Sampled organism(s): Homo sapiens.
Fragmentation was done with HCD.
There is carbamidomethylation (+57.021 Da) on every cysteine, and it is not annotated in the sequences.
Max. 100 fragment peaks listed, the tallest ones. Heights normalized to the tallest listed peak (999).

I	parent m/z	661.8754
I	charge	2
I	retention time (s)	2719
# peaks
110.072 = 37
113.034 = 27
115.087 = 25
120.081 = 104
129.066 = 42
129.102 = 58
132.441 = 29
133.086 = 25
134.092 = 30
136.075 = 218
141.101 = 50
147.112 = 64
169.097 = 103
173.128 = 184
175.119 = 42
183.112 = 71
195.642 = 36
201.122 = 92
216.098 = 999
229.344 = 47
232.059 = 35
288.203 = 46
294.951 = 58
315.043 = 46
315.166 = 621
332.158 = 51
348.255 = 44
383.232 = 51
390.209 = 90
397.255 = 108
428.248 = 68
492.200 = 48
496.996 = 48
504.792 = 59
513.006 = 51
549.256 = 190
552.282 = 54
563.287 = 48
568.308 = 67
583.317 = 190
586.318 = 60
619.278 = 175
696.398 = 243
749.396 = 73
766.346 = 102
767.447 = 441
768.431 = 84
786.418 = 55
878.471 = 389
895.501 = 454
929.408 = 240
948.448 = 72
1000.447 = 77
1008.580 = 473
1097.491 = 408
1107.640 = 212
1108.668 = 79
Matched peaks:
mz,ion
110.072,Imm-H
129.102,y1-H2O+
147.112,y1+
216.098,b2+
315.166,b3+
397.255,y3+
428.248,b4+
504.792,y9++
583.317,y5+
696.398,y6+
767.447,y7+
878.471,y8-NH3+
895.501,y8+
1008.580,y9+
1107.640,y10+
What it could be:
  TNVIQALGEHLK (prob. 99%)
PTMs: none
Chemical formula: C58H99N17O18
Monoisotopic mass: 1321.7354 Da
Backbone bonds with an ion: 8 of 11